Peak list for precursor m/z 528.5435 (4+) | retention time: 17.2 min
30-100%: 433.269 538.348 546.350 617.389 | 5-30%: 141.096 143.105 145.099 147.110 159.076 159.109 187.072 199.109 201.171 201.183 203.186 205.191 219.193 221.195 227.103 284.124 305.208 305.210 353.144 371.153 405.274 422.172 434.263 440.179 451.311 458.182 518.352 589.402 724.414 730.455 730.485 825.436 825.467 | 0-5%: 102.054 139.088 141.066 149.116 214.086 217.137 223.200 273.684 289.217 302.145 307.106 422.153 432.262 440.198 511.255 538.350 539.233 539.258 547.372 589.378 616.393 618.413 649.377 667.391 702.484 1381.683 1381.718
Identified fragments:
m/z 102.054: Imm-E
m/z 141.066: int(TG-18)
m/z 159.076: int(TG)
m/z 187.072: int(EG)
m/z 199.109: int(PE-28)
m/z 227.103: int(PE)
m/z 284.124: int(PEG)
m/z 305.210: whole tag
m/z 371.153: int(PEGS)
m/z 405.274: a1
m/z 433.269: b1
m/z 451.311: y1
m/z 458.182: int(PEGSS)
m/z 518.352: a2
m/z 538.350: y2
m/z 546.350: b2
m/z 589.402: a3
m/z 617.389: b3
m/z 649.377: y3-18
m/z 667.391: y3
m/z 702.484: a4
m/z 724.414: y4
m/z 730.485: b4
m/z 825.467: y5
m/z 1381.718: y11
Likeliest peptide: [iTRAQ8plex]-QLALPEGSSVTGESK[iTRAQ8plex] - secure, 99%
PTMs: an iTRAQ 8-plex tag on the N-terminus and an iTRAQ 8-plex tag on K15; Monoisotopic mass: 2110.1731 Da; Precursor mass error: -13.4 ppm; Share of listed intensity explained: 62%; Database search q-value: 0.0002; Neutral mass: 2110.145 Da

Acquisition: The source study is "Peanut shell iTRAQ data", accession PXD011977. The specimen is from Arachis hypogaea. Sample details: run type: fraction series; material: shell; extract: high-pH reversed-phase peptide fraction; itraq channels: mixed treatment conditions. Peptides were generated by digestion with trypsin. Acquired on TripleTOF 5600.